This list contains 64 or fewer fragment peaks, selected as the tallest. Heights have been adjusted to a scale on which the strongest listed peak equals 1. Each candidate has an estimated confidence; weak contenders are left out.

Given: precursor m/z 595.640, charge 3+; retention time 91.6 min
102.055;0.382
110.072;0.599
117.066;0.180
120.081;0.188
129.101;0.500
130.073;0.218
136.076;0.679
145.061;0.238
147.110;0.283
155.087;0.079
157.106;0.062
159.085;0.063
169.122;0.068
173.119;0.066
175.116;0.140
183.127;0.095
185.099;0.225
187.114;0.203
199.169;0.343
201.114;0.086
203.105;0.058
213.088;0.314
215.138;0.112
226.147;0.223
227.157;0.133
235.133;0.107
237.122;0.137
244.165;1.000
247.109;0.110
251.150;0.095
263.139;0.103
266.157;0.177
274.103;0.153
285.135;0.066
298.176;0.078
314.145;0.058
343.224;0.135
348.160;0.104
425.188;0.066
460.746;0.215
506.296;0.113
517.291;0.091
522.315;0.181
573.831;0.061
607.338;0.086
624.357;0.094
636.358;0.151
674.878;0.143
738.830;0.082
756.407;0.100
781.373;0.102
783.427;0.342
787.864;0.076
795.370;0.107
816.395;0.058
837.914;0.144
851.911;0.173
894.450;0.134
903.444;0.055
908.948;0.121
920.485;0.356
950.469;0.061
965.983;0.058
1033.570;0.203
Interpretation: SGEYTTILHFNPHLR
Reliability: very high, 99%
Modified residues: none; Monoisotopic mass: 1783.9006 Da; Share of listed intensity explained: 40%; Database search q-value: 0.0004; Protein: Probable cytosol aminopeptidase (pepA, Q9PP04); Protein positions: 387-401; Taxon: Campylobacter jejuni
Marked peaks: 175.116 y_1; 522.315 y_4; 636.358 y_5; 783.427 y_6; 920.485 y_7; 460.746 y_7++; 1033.570 y_8; 517.291 y_8++; 573.831 y_9++; 624.357 y_10++; 674.878 y_11++; 756.407 y_12++; 145.061 b_2; 274.103 b_3; 117.066 a_2; 102.055 imm E; 110.072 imm H; 120.081 imm F; 136.076 imm Y

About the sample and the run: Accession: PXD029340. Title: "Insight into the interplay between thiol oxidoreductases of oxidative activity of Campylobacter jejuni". This sample is of Campylobacter jejuni subsp. jejuni 81116 origin. Recorded for this sample: strain: 81116; genome: CP000814; material: cells; extract: periplasmic proteins (osmotic shock, TCA precipitation); medium: BHI with 5% fetal bovine serum; time: 16-18 h; setting: microaerobic, 37 °C. Digest: trypsin. Data were collected on Q Exactive.